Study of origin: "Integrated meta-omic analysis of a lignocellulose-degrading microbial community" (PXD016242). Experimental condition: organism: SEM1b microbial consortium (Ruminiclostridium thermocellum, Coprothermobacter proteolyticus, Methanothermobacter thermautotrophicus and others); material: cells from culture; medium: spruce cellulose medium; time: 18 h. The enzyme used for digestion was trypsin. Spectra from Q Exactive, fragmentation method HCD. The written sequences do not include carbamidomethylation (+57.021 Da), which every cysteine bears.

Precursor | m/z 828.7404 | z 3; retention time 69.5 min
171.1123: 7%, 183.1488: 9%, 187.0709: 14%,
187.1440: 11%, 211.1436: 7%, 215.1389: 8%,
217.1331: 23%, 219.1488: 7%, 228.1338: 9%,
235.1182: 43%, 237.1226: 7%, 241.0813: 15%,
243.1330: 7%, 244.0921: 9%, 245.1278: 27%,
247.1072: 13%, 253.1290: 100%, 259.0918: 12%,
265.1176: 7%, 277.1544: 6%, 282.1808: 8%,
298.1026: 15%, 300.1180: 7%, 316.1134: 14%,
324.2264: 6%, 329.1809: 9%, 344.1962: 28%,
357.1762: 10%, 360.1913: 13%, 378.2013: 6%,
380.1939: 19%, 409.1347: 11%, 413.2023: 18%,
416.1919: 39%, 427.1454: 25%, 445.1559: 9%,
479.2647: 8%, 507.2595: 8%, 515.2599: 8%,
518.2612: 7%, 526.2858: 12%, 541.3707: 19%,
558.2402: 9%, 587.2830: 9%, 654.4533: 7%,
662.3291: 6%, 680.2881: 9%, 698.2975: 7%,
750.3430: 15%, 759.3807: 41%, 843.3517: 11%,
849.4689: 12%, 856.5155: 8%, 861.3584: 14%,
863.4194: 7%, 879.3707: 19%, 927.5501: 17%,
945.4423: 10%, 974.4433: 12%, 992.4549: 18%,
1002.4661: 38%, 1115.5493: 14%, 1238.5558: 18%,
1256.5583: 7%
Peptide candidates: {"EGEELGTYLYTILGGEPFVYPH": 0.99}
Mods: none
Mass error: +3.9 ppm
Share of listed intensity explained: 77%
Bond coverage: 15 of 21
Source protein: Fe-S oxidoreductase (COPRO5265_1239, B5Y9U8)
Protein's organism: Coprothermobacter proteolyticus
Observed mass: 2483.199 Da
Specificity: one end was not made by the enzyme
Peak annotations: 253.1290 y2 | 416.1919 y3 | 515.2599 y4 | 662.3291 y5 | 759.3807 y6 | 380.1939 y6^2 | 945.4423 y8 | 1002.4661 y9 | 1115.5493 y10 | 187.0709 b2 | 316.1134 b3 | 445.1559 b4 | 558.2402 b5 | 879.3707 b8 | 992.4549 b9 | 1256.5583 b11 | 235.1182 y2-18 | 298.1026 b3-18 | 427.1454 b4-18 | 698.2975 b7-18 | 861.3584 b8-18 | 974.4433 b9-18 | 1238.5558 b11-18 | 171.1123 internal LG | 187.1440 internal TI-28 | 215.1389 internal TI | 217.1331 internal PF-28 | 228.1338 internal LGG | 237.1226 internal TY-28 | 241.0813 internal EE-18 | 243.1330 internal EL | 244.0921 internal GGE | 245.1278 internal PF | 247.1072 internal TY-18 | 259.0918 internal EE | 265.1176 internal TY | 277.1544 internal YL | 344.1962 internal PFV | 357.1762 internal LGGE | 360.1913 internal VYP | 378.2013 internal TYL | 507.2595 internal PFVY